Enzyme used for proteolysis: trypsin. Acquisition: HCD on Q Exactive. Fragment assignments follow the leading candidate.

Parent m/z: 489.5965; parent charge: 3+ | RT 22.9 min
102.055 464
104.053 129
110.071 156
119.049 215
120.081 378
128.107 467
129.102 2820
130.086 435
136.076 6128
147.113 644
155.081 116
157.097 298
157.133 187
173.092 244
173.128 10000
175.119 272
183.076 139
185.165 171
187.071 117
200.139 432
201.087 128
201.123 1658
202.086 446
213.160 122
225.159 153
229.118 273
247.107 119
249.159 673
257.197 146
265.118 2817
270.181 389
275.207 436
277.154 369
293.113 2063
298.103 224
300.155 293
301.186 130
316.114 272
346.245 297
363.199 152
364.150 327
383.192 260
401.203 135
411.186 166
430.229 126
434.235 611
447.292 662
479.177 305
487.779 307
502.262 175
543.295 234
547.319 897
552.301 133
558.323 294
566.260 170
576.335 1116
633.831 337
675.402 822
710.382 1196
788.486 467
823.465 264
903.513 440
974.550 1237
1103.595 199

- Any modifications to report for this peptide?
  The answer is no.

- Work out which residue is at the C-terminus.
  K (lysine).

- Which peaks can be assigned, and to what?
  y1+ +K (147.113); y2+ +K (275.207); y3+ +A (346.245); y4+ +T (447.292); y5+ +E (576.335); y6+ +V (675.402); y7+ +L (788.486); y8+ +D (903.513); y9+ +A (974.550); y9++ (487.779); y10+ +E (1103.595); y10++ (552.301); y11++ +Y (633.831); b2+ +SL (201.123); y1-H2O+ (129.102); y1-NH3+ (130.086); y2-H2O+ (257.197); y5-H2O+ (558.323); y10-H2O++ (543.295); a2+ (173.128); internal-TA-H2O (155.081); internal-TA (173.092); internal-EA-H2O (183.076); internal-LV-CO (185.165); internal-AD (187.071); internal-AK (200.139); internal-EA (201.087); internal-LV (213.160); internal-DL (229.118); internal-LY-CO (249.159); internal-YE-CO (265.118); internal-LY (277.154); internal-YE (293.113); internal-EAD-H2O (298.103); internal-ADL (300.155); internal-TAK (301.186); internal-EAD (316.114); internal-YEA (364.150); internal-VETA (401.203); internal-ETAK (430.229); internal-YEAD (479.177); Imm-E (102.055); Imm-Y (136.076)

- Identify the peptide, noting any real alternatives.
  1. SLYEADLVETAKK | firm, 99%